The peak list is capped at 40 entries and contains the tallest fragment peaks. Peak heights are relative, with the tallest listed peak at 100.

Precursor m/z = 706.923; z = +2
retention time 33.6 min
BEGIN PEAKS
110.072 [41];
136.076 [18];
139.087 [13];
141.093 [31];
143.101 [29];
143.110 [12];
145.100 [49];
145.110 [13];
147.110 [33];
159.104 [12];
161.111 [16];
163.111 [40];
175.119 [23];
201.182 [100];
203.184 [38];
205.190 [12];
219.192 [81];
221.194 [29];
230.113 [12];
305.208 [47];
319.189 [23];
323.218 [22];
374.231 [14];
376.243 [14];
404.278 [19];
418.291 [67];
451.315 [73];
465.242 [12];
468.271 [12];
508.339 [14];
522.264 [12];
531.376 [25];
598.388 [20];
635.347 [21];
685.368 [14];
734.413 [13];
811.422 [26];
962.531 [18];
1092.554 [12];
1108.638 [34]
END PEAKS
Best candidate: [iTRAQ8plex]-C[Carbamidomethyl]GIVLDK[iTRAQ8plex] (90%)
Modifications: an iTRAQ 8-plex tag on the N-terminus, carbamidomethylation on C1 and an iTRAQ 8-plex tag on K7 | Elemental formula: C48[13C]14H109N15[15N]2O17S | Share of listed intensity explained: 13% | Bond coverage: 5 of 6 | Observed mass: 1411.831 Da | Residues the ladder does not order: L5-D6
Peak identities: y1 (451.315), b1 (465.242), b2 (522.264), b3 (635.347), b4 (734.413), b6 (962.531)

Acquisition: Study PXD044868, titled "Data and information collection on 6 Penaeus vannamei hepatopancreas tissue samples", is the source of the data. The specimen is from Penaeus vannamei. The sample: material: hepatopancreas; treatment: white spot syndrome virus infection; time: 12 h post infection. The digesting enzyme was trypsin. Analysis was carried out on Q Exactive HF.